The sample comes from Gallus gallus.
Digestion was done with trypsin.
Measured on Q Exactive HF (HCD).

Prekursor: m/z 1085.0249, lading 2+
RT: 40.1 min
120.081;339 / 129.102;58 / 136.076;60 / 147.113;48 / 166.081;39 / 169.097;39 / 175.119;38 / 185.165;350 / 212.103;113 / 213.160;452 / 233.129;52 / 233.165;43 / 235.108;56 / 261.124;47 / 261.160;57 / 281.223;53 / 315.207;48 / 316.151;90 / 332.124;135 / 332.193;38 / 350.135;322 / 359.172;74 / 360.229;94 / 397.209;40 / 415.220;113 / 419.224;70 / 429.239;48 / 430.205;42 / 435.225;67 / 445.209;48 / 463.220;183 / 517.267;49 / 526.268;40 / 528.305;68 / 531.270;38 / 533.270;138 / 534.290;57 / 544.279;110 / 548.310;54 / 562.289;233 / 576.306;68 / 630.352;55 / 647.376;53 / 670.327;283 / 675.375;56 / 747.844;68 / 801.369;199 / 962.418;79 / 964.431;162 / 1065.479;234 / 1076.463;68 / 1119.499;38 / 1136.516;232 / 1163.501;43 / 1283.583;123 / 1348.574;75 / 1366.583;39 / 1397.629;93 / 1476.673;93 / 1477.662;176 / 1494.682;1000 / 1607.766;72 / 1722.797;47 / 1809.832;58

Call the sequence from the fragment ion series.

The neutral mass calculated from the precursor m/z 1085.0249 and charge 2+ is 2168.035 Da.

y series, C-terminal end first, starting from the mass of water plus a proton (19.018):
y1 147.113: +128.095 = K
y3 332.193: +185.080 = a gap that fits A + N, or G + Q (order open)
y4 419.224: +87.031 = S
y5 533.270: +114.046 = N
y6 670.327: +137.057 = H
y7 801.369: +131.042 = M
y8 964.431: +163.062 = Y
y9 1065.479: +101.048 = T
y10 1136.516: +71.037 = A
y11 1283.583: +147.067 = F
y12 1397.629: +114.046 = N
y13 1494.682: +97.053 = P
y14 1607.766: +113.084 = L/I
y15 1722.797: +115.031 = D
y16 1809.832: +87.035 = S
End of the y ladder to MH+: 359.21 = an open gap

For the b series, read from the N-terminus and start from a proton (1.007):
b2 213.160: +212.153 = a gap that fits L/I + V (order open)
b3 360.229: +147.069 = F
b5 562.289: +202.060 = a gap that fits A + M, or D + S (order open)
b6 675.375: +113.086 = L/I

Together the steps give [212.153]FSDLPNFATYMHNS[185.080]K, with each open stretch written as its mass. Read L as L or I.

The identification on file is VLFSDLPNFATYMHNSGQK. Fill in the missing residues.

VL accounts for the 212.153 gap (calc. 212.152).
GQ accounts for the 185.080 gap (calc. 185.080).
Peptide mass: 2168.036 Da (calculated).

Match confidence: 99%
Ions assigned: {"y(1)": 147.113, "y(3)": 332.193, "y(4)": 419.224, "y(5)": 533.270, "y(6)": 670.327, "y(7)": 801.369, "y(8)": 964.431, "y(9)": 1065.479, "y(10)": 1136.516, "y(11)": 1283.583, "y(12)": 1397.629, "y(13)": 1494.682, "y(13) 2+": 747.844, "y(14)": 1607.766, "y(15)": 1722.797, "y(16)": 1809.832, "b(2)": 213.160, "b(3)": 360.229, "b(5)": 562.289, "b(6)": 675.375, "y(1)-H2O": 129.102, "y(10)-NH3": 1119.499, "y(13)-H2O": 1476.673, "y(13)-NH3": 1477.662, "b(5)-H2O": 544.279, "a(2)": 185.165, "a(5)": 534.290, "a(6)": 647.376, "internal-PN": 212.103, "internal-LF-CO": 233.165, "internal-FS": 235.108, "internal-LF": 261.160, "internal-SDL": 316.151, "internal-FSD-H2O": 332.124, "internal-FSD": 350.135, "internal-PNF": 359.172, "internal-PNFA": 430.205, "internal-LFSD": 463.220, "immonium F": 120.081, "immonium Y": 136.076}